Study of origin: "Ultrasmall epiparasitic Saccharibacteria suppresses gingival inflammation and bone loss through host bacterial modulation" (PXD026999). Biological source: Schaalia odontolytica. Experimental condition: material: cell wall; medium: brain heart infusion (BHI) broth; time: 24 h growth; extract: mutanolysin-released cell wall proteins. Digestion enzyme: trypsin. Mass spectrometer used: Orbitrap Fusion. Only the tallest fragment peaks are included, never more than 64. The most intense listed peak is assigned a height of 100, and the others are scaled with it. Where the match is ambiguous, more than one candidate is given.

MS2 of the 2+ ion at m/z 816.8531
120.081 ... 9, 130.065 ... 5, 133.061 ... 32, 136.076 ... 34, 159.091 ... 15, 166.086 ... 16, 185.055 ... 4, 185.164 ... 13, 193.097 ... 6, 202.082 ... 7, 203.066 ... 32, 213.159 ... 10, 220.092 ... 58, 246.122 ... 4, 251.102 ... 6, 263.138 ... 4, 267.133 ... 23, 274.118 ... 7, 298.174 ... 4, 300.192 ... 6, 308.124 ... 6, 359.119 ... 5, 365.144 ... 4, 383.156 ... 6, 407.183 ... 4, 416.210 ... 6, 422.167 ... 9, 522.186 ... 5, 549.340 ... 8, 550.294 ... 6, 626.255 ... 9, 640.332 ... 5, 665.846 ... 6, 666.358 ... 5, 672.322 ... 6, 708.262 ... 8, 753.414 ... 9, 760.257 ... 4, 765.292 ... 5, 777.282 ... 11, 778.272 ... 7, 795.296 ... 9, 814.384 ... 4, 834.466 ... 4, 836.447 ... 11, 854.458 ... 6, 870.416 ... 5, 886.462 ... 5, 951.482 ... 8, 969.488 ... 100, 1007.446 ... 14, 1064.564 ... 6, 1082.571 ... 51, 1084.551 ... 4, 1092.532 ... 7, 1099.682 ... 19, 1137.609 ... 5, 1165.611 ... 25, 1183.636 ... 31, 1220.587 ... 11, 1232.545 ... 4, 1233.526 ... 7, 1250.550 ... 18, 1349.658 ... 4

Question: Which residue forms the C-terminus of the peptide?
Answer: Asparagine [N].

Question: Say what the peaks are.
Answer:
133.06  y1
220.09  y2
383.16  y3
626.26  y5
213.16  b2
300.19  b3
1007.45  b8
1250.55  b10
202.08  y2-H2O
203.07  y2-NH3
365.14  y3-H2O
422.17  y4-H2O
1232.55  b10-H2O
1233.53  b10-NH3
185.16  a2
308.12  internal GYS
359.12  internal DNE
522.19  internal YDNE
136.08  Imm-Y
159.09  Imm-W

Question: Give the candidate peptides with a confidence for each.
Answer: VLSWYDNEWGYSN
Confidence in the match: 99%

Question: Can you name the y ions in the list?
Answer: y1, y2, y3 and y5.

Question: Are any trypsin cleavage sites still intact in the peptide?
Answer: None.

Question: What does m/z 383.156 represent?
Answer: The peak at m/z 383.156 is assigned to y3, which represents the last 3 residues (YSN), charge 1+.

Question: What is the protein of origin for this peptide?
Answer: Glyceraldehyde-3-phosphate dehydrogenase (gap, A0A6N2TMD8), residues 309 to 321 (shared; other genes: 1).